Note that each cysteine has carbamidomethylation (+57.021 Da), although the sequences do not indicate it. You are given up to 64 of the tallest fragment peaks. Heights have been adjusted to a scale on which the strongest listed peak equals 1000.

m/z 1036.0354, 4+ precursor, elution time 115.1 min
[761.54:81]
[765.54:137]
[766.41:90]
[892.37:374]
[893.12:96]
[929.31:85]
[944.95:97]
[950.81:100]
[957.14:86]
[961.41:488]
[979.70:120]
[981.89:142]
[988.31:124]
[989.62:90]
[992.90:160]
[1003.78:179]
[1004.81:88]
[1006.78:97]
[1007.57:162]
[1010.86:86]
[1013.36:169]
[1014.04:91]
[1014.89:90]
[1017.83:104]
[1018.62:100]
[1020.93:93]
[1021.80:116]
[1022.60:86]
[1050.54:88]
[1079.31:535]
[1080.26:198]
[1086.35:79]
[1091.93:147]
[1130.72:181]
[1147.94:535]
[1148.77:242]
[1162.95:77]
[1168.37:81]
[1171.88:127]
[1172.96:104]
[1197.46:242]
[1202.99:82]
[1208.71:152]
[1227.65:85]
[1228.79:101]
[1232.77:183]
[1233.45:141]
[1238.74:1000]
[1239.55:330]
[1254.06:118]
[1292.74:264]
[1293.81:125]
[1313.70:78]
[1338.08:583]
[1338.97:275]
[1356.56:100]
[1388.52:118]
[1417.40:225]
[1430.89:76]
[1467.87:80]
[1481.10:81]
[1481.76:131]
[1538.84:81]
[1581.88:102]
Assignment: DAIKPNLVQSIEGTPALVHGGPFAN(deam)IAHGCNSILATETAR
Estimated confidence: tentative, 40%
Other candidates: DAIKPNLVQSIEGTPALVHGGPFANIAHGCN(deam)SILATETAR, doubtful, 35%
Ions assigned (top candidate):
| m/z | ion |
|---|---|
| 1238.74 | y36^3 |
| 1338.08 | y26^2 |
| 1079.31 | y21^2 |
| 1147.94 | y22^2 |
| 961.41 | y9 |
| 892.37 | y26^3 |
| 1292.74 | y12 |
| 1417.40 | y28^2 |
| 1481.76 | y29^2 |
| 1171.88 | b23^2 |
| 1293.81 | y12+i |
| 979.70 | b9 |
| 1254.06 | y24^2 |
| 1581.88 | y31^2 or b31-H2O^2 |
| 761.54 | y7 |

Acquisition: The sample material stems from Staphylococcus aureus subsp. aureus str. Newman. Conditions of this sample: strain: Newman; material: cells; medium: chemically defined medium without methionine; treatment: methionine addition after methionine deprivation; dose: 10 mM methionine; time: 60 min after methionine addition; method: Orbitrap Elite, label-free. The digest was prepared with trypsin. Fragmentation type: CID. Fragment m/z values are accurate only to about 0.5.